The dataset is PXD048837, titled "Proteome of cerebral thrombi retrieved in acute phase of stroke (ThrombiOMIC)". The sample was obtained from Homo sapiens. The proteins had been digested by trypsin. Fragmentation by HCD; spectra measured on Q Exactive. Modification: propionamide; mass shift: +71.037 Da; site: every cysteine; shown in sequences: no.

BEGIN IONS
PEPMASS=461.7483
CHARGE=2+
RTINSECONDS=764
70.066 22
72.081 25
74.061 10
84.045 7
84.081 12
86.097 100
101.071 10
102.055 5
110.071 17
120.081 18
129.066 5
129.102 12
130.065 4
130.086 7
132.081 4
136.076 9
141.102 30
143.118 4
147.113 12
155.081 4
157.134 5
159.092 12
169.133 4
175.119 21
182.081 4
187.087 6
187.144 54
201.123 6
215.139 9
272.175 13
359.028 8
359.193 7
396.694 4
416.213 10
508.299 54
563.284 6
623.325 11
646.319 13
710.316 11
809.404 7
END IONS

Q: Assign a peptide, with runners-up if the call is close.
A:
#1 IWDPVHR | 0.98

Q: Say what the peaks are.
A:
70.066	imm(P)
72.081	imm(V)
86.097	imm(L/I)
110.071	imm(H)
159.092	imm(W)
175.119	y1
272.175	a2
396.694	y6-NH3^2
508.299	y4
623.325	y5
809.404	y6